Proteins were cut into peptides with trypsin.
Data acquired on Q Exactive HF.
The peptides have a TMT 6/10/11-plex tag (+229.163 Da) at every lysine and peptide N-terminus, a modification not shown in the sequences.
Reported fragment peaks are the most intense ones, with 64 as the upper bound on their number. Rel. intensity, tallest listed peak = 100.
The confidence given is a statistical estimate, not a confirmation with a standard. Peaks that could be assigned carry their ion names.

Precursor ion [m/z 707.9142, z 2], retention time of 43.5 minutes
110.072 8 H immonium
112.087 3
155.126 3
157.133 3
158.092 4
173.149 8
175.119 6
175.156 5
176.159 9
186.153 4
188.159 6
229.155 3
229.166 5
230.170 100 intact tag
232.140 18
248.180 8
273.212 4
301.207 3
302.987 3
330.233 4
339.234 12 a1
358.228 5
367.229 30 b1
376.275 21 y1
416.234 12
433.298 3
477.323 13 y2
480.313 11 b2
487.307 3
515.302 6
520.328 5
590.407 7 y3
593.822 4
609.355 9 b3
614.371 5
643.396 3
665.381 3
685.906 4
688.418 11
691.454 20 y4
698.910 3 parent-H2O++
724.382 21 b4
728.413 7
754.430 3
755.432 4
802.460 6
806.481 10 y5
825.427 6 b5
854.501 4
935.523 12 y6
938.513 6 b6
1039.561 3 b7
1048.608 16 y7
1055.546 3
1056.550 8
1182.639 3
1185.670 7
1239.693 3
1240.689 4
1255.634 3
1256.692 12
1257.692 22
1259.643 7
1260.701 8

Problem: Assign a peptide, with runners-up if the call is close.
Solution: HLEDTLTK 0.99

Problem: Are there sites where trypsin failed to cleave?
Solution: Missed sites: 0.

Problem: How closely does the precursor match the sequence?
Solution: Theoretical m/z = 707.9189, thus error = -6.7 ppm.